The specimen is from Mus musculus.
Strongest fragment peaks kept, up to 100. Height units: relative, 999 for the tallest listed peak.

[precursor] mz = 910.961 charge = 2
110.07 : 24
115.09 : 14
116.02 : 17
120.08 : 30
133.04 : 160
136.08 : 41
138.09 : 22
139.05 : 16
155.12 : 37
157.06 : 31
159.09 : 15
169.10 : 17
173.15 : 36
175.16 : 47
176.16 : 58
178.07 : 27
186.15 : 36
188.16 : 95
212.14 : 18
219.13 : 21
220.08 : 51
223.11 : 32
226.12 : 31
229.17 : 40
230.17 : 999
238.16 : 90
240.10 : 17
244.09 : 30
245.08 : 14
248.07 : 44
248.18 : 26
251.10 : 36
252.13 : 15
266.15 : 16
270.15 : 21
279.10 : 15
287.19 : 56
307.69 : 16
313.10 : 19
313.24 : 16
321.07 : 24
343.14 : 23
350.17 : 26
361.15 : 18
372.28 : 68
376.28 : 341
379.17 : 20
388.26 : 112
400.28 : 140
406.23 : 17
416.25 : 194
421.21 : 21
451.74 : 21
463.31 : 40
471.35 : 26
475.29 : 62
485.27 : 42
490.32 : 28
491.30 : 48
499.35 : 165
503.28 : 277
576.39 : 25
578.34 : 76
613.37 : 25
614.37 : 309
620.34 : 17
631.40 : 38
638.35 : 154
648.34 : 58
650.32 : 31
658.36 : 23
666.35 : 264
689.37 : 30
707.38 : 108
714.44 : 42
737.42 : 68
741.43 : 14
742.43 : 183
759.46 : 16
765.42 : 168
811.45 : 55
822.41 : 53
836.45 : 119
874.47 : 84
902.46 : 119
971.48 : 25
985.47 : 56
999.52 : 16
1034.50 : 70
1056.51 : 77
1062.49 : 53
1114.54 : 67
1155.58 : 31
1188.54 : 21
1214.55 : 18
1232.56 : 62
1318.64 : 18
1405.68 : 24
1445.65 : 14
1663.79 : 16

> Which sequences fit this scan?
(tmt)-WSYVAYN(deam)ESDK(tmt), probability 0.99

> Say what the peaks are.
136.08 immonium Y | 159.09 immonium W | 230.17 whole tag | 350.17 int SYV | 376.28 y(1) | 388.26 a(1) | 416.25 b(1) | 421.21 int SYVA | 475.29 a(2) | 485.27 b(2)-H2O | 491.30 y(2) | 503.28 b(2) | 578.34 y(3) | 638.35 a(3) | 648.34 b(3)-H2O | 666.35 b(3) | 689.37 y(4)-H2O | 707.38 y(4) | 737.42 a(4) | 765.42 b(4) | 822.41 y(5) | 836.45 b(5) | 985.47 y(6) | 999.52 b(6) | 1056.51 y(7) | 1114.54 b(7) | 1155.58 y(8) | 1318.64 y(9) | 1405.68 y(10) | 1445.65 b(10)

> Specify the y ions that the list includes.
y1, y2, y3, y4, y5, y6, y7, y8, y9 and y10.